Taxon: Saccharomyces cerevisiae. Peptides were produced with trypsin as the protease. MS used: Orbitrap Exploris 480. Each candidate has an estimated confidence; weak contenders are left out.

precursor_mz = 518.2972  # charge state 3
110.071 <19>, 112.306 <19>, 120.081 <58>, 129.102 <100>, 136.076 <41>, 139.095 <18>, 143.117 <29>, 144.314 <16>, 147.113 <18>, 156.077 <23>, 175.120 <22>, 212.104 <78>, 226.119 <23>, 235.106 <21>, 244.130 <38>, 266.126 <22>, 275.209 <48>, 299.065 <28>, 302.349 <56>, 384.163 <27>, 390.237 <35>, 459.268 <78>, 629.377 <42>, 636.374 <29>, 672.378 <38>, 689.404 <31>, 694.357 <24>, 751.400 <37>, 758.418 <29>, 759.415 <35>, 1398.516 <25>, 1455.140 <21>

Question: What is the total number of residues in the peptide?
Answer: The peptide is 13 residues long.

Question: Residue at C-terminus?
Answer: Lysine (K).

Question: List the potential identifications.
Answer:
  KLLYGNIDFVDKK (prob. 99%)

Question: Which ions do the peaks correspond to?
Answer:
- 120.081: imm(F)
- 129.102: y1-18
- 136.076: imm(Y)
- 147.113: y1
- 275.209: y2
- 390.237: y3
- 636.374: y5
- 672.378: b6-17
- 689.404: b6
- 751.400: y6
Apparently also in the isolation window: HQVDTIVEGIGLNR, charge 3, m/z 517.62; its peaks: y1 175.120, b2 266.126, y4 459.268, y6 629.377, b6 694.357, y7 758.418